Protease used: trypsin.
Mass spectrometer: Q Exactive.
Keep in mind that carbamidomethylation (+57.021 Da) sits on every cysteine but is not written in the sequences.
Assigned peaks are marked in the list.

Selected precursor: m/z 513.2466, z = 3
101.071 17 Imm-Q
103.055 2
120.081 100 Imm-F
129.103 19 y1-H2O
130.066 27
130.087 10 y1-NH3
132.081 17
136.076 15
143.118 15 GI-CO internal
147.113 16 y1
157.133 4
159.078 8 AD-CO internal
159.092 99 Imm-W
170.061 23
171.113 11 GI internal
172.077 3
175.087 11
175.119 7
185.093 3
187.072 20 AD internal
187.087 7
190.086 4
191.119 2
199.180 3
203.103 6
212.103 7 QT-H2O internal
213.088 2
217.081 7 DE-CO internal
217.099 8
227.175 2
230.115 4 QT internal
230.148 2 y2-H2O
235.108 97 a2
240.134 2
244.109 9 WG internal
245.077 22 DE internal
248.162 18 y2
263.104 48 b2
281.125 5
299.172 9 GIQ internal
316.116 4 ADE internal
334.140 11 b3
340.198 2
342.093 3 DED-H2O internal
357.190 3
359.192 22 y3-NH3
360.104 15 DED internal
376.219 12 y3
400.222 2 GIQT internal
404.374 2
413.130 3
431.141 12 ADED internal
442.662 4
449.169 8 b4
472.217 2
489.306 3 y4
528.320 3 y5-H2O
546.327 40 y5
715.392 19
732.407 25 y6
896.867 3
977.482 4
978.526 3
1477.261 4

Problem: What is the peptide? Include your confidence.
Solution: DFADEDIWGIQTK [99%]

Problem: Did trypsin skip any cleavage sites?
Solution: Zero.

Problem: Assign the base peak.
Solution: The peak at m/z 120.081 comes from Imm-F, that is, the immonium ion of phenylalanine.